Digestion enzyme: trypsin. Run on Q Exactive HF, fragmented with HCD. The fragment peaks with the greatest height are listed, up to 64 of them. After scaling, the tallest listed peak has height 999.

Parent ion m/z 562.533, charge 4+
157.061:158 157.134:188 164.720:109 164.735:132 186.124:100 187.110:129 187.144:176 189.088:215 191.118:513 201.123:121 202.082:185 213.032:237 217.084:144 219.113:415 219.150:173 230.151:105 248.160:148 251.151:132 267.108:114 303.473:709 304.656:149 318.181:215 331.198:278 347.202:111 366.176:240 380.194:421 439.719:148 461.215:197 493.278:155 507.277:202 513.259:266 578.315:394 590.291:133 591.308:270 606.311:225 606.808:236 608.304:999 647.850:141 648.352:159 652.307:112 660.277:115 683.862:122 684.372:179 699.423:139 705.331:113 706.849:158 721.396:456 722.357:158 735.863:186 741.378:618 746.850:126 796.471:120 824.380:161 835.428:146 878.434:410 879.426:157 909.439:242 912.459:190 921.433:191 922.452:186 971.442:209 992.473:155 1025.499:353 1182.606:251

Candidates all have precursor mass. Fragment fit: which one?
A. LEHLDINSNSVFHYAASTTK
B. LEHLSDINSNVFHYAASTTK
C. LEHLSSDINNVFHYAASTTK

Answer: A

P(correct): 99%
Fragment ions:
mz,ion
187.110,int. SV
189.088,int. ST
202.082,int. NS
230.151,y2-H2O
248.160,y2
251.151,int. HL
267.108,int. EH
304.656,b5++
331.198,y3-H2O
366.176,int. HLD
380.194,b3
439.719,y8++
493.278,b4
507.277,y5
513.259,y9++
578.315,y6
590.291,b5-H2O
606.311,y11++
606.808,y11++ M+1
608.304,b5
706.849,y13++
721.396,b6
741.378,y7
835.428,b7
878.434,y8
922.452,b8
1025.499,y9